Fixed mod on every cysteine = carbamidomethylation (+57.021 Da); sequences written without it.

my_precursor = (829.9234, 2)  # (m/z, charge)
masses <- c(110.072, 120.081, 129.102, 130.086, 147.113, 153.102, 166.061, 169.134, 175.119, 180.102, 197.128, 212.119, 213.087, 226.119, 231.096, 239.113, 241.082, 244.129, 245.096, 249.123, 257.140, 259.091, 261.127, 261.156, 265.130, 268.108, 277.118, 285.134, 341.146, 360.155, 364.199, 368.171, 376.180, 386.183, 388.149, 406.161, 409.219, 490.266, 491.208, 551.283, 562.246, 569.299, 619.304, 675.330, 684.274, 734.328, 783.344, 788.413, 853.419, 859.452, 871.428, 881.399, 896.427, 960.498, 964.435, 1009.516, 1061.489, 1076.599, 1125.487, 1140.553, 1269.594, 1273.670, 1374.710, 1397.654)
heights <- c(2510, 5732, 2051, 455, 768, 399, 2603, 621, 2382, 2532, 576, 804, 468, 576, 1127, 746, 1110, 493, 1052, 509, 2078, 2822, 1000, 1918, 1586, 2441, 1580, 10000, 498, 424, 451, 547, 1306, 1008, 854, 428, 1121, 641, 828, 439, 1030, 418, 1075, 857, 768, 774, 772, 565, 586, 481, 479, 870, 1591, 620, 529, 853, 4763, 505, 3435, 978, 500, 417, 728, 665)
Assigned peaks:
| m/z | ion |
|---|---|
| 147.113 | y1 |
| 261.156 | y2 |
| 376.180 | y3 |
| 491.208 | y4 |
| 562.246 | y5 |
| 675.330 | y6 |
| 788.413 | y7 |
| 859.452 | y8 |
| 960.498 | y9 |
| 1273.670 | y12 |
| 1374.710 | y13 |
| 285.134 | b2 |
| 386.183 | b3 |
| 871.428 | b8 |
| 129.102 | y1-H2O |
| 130.086 | y1-NH3 |
| 244.129 | y2-NH3 |
| 368.171 | b3-H2O |
| 853.419 | b8-H2O |
| 257.140 | a2 |
| 110.072 | imm. H |
| 120.081 | imm. F |
Leading candidate: FHTEALTALLADDNK (very strong, 99%)
Modified residues: none; Mass error: +0.7 ppm; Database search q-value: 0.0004; Precursor neutral mass: 1657.832 Da; Order taken from the database: F1-H2, E4-L6

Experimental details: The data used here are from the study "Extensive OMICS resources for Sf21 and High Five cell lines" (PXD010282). Organisms in this study: Spodoptera frugiperda and Trichoplusia ni. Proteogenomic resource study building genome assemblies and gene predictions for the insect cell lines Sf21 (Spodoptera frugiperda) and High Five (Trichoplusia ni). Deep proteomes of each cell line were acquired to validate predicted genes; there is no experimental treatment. Proteins were cut into peptides with trypsin. Charge deconvolution was applied to those fragments whose charge was readable.